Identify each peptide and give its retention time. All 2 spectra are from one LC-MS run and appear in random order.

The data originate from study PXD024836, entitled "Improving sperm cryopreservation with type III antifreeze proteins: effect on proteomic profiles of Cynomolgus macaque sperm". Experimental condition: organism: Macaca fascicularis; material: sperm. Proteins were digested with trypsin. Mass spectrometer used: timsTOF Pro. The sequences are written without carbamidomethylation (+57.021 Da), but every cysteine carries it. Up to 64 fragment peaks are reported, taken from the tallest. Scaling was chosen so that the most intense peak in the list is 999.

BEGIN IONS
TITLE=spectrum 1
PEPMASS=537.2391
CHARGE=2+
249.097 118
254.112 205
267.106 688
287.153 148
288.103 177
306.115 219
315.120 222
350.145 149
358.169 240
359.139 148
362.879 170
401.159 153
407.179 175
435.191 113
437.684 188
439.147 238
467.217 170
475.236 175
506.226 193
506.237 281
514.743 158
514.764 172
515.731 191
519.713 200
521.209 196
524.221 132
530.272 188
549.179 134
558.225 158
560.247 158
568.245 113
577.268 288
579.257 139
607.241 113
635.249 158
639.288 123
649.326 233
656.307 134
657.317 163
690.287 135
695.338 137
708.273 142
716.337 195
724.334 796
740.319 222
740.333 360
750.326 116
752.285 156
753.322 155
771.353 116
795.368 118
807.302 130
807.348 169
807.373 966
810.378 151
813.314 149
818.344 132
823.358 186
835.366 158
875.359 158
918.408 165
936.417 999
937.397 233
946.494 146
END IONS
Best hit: HET[-18.0106]FAAEMR
Match confidence: 0.90
Other contenders: -
Peak labels: 936.417 y8, 807.373 y7, 724.334 y6, 267.106 b2, 577.268 y5, 506.237 y4, 918.408 y8-18, 560.247 y5-17, 350.145 b3, 639.288 b6, 249.097 b2-18, 750.326 b7-18, 435.191 y3, 568.245 b5
Retention time: 7.9 min

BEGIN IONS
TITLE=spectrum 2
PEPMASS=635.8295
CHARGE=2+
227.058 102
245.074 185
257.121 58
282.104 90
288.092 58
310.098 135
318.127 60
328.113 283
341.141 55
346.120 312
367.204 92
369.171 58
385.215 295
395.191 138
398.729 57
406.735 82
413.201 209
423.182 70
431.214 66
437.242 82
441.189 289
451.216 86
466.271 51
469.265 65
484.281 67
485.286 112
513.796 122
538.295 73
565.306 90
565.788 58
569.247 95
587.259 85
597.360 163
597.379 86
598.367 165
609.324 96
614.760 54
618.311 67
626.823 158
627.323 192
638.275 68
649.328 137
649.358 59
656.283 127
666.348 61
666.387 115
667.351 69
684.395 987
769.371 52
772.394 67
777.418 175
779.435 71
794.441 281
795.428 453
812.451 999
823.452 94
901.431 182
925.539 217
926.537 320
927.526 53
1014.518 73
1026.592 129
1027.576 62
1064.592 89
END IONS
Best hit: EDTLQSLVHTK
Match confidence: 0.99
Other contenders: -
Peak labels: 812.451 y7, 684.395 y6, 795.428 y7-17, 346.120 b3, 385.215 y3, 441.189 b4-18, 328.113 b3-18, 794.441 y7-18, 925.539 y8, 627.323 precursor-17(2+), 245.074 b2, 626.823 precursor-18(2+), 1026.592 y9, 656.283 b6-18, 513.796 y9(2+), 666.387 y6-18, 569.247 b5-18, 367.204 y3-18, 597.379 y5, 587.259 b5, 406.735 y7(2+), 484.281 y4, 318.127 a3, 769.371 b7-18, 466.271 y4-18
Retention time: 38.0 min